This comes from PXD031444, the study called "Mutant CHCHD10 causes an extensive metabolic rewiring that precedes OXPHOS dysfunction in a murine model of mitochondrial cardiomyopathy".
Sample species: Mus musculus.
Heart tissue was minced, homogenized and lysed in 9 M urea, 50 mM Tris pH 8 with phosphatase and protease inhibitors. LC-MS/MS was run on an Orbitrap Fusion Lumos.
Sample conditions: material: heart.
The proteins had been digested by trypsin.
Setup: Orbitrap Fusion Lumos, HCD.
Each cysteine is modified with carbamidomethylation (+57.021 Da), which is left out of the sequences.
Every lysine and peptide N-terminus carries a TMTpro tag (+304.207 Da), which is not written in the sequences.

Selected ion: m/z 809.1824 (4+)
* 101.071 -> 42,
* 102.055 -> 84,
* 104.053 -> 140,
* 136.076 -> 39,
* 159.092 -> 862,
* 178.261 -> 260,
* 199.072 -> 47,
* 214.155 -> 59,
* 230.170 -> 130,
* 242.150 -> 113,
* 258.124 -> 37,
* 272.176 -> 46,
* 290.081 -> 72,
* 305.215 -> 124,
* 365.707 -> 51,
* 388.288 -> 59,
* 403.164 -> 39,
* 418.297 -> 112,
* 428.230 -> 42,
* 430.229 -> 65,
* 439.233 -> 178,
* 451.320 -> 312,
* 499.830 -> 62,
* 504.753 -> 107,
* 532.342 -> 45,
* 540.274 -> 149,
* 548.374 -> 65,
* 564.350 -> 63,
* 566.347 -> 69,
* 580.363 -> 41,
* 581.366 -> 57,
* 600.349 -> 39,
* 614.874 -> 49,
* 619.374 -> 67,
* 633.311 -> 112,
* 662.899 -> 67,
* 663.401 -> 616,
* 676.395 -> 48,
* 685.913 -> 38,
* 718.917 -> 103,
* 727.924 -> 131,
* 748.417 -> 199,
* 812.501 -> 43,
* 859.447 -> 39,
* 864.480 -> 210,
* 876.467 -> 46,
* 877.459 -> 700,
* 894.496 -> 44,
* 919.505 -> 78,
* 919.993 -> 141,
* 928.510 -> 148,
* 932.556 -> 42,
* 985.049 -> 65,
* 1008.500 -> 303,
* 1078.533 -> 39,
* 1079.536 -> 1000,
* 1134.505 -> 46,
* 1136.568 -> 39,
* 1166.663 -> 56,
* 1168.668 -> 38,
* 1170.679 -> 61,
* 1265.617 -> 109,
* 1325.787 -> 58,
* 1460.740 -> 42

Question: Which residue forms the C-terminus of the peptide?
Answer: Residue: lysine (K).

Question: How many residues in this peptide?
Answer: 20 residues.

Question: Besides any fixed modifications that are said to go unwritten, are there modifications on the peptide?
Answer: None to report.

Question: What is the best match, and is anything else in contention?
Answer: IGGSEEMAWLQICEPTEKDK, probability 99%

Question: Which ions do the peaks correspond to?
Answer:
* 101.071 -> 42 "immonium Q",
* 102.055 -> 84 "immonium E",
* 104.053 -> 140 "immonium M",
* 136.076 -> 39 "unassigned",
* 159.092 -> 862 "immonium W",
* 178.261 -> 260 "unassigned",
* 199.072 -> 47 "unassigned",
* 214.155 -> 59 "internal-LQ-CO",
* 230.170 -> 130 "unassigned",
* 242.150 -> 113 "internal-LQ",
* 258.124 -> 37 "internal-AW",
* 272.176 -> 46 "unassigned",
* 290.081 -> 72 "internal-CE",
* 305.215 -> 124 "intact tag",
* 365.707 -> 51 "unassigned",
* 388.288 -> 59 "unassigned",
* 403.164 -> 39 "internal-ICE",
* 418.297 -> 112 "b(1)",
* 428.230 -> 42 "internal-WLQ",
* 430.229 -> 65 "unassigned",
* 439.233 -> 178 "unassigned",
* 451.320 -> 312 "y(1)",
* 499.830 -> 62 "y(3)(2+)",
* 504.753 -> 107 "unassigned",
* 532.342 -> 45 "b(3)",
* 540.274 -> 149 "unassigned",
* 548.374 -> 65 "unassigned",
* 564.350 -> 63 "y(4)(2+)",
* 566.347 -> 69 "y(2)",
* 580.363 -> 41 "unassigned",
* 581.366 -> 57 "unassigned",
* 600.349 -> 39 "unassigned",
* 614.874 -> 49 "y(5)(2+)",
* 619.374 -> 67 "b(4)",
* 633.311 -> 112 "unassigned",
* 662.899 -> 67 "unassigned",
* 663.401 -> 616 "y(6)(2+)",
* 676.395 -> 48 "unassigned",
* 685.913 -> 38 "unassigned",
* 718.917 -> 103 "y(7)-H2O(2+)",
* 727.924 -> 131 "y(7)(2+)",
* 748.417 -> 199 "b(5)",
* 812.501 -> 43 "unassigned",
* 859.447 -> 39 "b(6)-H2O",
* 864.480 -> 210 "y(9)(2+)",
* 876.467 -> 46 "unassigned",
* 877.459 -> 700 "b(6)",
* 894.496 -> 44 "unassigned",
* 919.505 -> 78 "y(10)-H2O(2+)",
* 919.993 -> 141 "y(10)-NH3(2+)",
* 928.510 -> 148 "y(10)(2+)",
* 932.556 -> 42 "unassigned",
* 985.049 -> 65 "y(11)(2+)",
* 1008.500 -> 303 "b(7)",
* 1078.533 -> 39 "unassigned",
* 1079.536 -> 1000 "b(8)",
* 1134.505 -> 46 "unassigned",
* 1136.568 -> 39 "unassigned",
* 1166.663 -> 56 "unassigned",
* 1168.668 -> 38 "unassigned",
* 1170.679 -> 61 "unassigned",
* 1265.617 -> 109 "b(9)",
* 1325.787 -> 58 "y(6)",
* 1460.740 -> 42 "unassigned"

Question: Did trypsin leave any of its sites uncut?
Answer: 1, namely after K18.

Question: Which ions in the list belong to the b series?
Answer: b1, b3, b4, b5, b6, b7, b8 and b9.

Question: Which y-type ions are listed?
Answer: y1, y2, y3, y4, y5, y6, y7, y9, y10 and y11.

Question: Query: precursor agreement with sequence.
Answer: The calculated m/z is 809.1805, so the error is +2.3 ppm.